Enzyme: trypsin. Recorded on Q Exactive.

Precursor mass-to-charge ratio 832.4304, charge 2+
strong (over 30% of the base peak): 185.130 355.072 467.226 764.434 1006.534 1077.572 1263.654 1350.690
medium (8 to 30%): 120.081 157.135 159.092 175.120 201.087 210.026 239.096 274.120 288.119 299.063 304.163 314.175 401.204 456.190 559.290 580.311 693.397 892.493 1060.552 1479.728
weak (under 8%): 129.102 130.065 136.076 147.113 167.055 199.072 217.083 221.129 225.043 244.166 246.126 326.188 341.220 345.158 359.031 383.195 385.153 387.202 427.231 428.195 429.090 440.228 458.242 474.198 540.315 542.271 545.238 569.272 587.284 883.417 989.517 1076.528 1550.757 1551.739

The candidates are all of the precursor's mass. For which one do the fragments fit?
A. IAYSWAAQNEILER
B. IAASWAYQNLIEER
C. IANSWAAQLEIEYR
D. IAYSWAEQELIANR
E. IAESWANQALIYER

E, i.e. IAESWANQALIYER.

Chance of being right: 90%
Assigned peaks:
- 136.076: imm Y
- 157.135: a2
- 159.092: imm W
- 175.120: y1
- 185.130: b2
- 199.072: int ES-18
- 201.087: int AE
- 217.083: int ES
- 246.126: int SW-28
- 274.120: int SW
- 288.119: int AES
- 304.163: y2
- 314.175: b3
- 345.158: int SWA
- 383.195: b4-18
- 401.204: b4
- 427.231: int NQAL
- 467.226: y3
- 474.198: int AESW
- 559.290: a5
- 569.272: b5-18
- 580.311: y4
- 587.284: b5
- 693.397: y5
- 764.434: y6
- 892.493: y7
- 989.517: y8-17
- 1006.534: y8
- 1060.552: y9-17
- 1077.572: y9
- 1263.654: y10
- 1350.690: y11
- 1479.728: y12
- 1550.757: y13